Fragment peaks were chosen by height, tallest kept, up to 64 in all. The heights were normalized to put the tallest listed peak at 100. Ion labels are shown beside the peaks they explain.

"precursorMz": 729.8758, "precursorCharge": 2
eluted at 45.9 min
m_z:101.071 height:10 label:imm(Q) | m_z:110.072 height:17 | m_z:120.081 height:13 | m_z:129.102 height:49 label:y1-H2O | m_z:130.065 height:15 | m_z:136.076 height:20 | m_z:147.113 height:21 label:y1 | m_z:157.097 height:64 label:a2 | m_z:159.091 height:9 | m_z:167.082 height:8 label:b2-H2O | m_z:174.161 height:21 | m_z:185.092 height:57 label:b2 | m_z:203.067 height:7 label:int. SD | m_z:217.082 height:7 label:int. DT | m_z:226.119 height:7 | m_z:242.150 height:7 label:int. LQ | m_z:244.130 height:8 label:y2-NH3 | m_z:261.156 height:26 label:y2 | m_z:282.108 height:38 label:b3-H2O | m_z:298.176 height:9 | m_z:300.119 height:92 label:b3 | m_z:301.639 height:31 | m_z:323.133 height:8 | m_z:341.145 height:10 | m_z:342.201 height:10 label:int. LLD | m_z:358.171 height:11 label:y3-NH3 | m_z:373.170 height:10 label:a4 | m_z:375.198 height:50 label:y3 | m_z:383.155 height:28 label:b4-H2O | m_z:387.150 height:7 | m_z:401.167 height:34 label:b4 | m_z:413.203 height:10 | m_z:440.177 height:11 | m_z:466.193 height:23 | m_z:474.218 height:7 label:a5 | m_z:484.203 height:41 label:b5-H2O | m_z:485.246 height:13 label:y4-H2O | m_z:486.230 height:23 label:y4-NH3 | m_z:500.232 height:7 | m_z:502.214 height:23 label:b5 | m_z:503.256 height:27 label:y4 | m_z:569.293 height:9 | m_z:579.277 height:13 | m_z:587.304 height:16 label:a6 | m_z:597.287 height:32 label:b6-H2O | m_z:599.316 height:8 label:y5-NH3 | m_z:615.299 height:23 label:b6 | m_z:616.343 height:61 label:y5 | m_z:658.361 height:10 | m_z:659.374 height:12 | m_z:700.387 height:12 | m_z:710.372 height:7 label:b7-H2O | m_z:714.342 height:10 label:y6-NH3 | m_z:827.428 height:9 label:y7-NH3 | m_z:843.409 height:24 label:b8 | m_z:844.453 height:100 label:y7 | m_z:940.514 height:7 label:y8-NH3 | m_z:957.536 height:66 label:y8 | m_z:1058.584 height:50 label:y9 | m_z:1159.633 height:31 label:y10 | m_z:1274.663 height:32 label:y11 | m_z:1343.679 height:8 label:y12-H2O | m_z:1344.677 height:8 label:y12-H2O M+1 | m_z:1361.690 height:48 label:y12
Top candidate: PSDTTLLDLQNNK - firm, 99%
Mods: none
Precursor mass error: +0.6 ppm
Intensity explained: 82%
Cleavages seen: 11 of 12
Peptide ends: one end was not made by the enzyme
Order not fixed by the main ion series: L7-D8

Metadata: Source organism: Xenopus laevis. Conditions of this sample: material: calvaria bone (frontoparietal); time: stage NF60 (metamorphic tadpole). enzyme=trypsin. These are HCD spectra acquired on Q Exactive HF-X.